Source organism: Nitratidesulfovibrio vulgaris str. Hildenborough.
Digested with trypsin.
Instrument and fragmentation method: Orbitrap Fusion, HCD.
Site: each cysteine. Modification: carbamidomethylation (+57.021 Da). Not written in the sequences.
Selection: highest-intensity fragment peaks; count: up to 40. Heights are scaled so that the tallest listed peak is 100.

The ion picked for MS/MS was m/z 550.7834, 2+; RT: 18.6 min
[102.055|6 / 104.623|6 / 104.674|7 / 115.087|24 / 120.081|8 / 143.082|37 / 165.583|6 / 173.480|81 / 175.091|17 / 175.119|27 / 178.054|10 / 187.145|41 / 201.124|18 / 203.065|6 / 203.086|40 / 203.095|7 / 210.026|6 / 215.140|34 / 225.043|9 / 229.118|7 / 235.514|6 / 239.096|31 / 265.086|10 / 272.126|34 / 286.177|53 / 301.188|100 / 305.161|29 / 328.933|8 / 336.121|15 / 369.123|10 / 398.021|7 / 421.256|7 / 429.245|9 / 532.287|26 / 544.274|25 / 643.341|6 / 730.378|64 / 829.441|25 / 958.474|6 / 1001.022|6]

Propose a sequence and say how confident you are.
AAEVSVDGAPGK [0.99]

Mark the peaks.
  301.188 y3 +PGK
  429.245 y5 +GA
  544.274 y6 +D
  643.341 y7 +V
  730.378 y8 +S
  829.441 y9 +V
  958.474 y10 +E
  143.082 b2 +AA
  272.126 b3 +E
  115.087 a2
  286.177 int. VSV
  102.055 immonium E

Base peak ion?
Peak m/z 301.188 -> y3: the last 3 residues (PGK), charge 1+.

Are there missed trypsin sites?
No missed cleavages.